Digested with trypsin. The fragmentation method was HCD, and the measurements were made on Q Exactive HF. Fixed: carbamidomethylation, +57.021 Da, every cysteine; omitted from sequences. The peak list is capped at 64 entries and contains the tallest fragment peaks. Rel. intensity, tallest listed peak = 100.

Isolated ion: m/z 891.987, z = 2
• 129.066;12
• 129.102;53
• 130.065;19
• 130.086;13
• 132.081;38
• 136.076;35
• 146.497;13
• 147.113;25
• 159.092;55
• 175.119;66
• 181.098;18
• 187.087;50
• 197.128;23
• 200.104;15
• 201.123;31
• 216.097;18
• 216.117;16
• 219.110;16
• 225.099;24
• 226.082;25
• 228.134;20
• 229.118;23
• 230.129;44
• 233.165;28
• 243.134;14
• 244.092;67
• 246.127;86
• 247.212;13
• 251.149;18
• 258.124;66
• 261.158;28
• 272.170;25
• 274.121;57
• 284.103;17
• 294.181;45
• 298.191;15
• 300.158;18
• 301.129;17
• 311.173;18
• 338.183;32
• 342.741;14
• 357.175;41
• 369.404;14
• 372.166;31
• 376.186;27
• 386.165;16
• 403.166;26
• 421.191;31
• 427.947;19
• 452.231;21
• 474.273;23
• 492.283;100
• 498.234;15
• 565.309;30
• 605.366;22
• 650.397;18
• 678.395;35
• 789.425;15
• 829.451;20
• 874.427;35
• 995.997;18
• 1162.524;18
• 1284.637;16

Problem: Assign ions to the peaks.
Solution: 147.113 y1+ | 294.181 y2+ | 492.283 y4+ | 605.366 y5+ | 829.451 y7+ | 258.124 b2+ | 372.166 b3+ | 129.102 y1-H2O+ | 130.086 y1-NH3+ | 474.273 y4-H2O+ | 230.129 a2+ | 338.183 internal LSH | 357.175 internal NEL | 159.092 imm. W

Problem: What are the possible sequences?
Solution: AWNELLNLSHLPTFK (0.98)